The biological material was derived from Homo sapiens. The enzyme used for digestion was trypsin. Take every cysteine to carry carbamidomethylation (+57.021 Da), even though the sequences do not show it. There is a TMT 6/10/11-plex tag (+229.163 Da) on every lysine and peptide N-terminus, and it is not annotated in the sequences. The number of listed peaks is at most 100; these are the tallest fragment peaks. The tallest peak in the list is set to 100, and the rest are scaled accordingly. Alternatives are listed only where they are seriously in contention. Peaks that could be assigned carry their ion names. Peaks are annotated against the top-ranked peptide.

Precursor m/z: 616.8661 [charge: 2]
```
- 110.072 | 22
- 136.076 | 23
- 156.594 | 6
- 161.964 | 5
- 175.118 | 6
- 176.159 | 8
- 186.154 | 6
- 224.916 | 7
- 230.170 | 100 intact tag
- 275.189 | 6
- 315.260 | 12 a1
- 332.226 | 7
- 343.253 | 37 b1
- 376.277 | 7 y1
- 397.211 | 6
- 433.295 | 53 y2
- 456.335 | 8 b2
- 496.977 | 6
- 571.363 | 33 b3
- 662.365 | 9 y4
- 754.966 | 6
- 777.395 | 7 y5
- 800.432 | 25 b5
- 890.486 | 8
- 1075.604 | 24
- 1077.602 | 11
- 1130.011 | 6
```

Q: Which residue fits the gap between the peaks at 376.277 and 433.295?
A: Observed difference: 57.018. Matching residue: glycine (G). Residue mass: 57.021.

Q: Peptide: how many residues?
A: The peptide is 7 residues long.

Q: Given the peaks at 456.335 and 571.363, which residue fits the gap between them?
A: Taking the difference yields 115.028, in agreement with aspartate (D), residue mass 115.027.

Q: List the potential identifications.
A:
1) LLDNDGK	0.98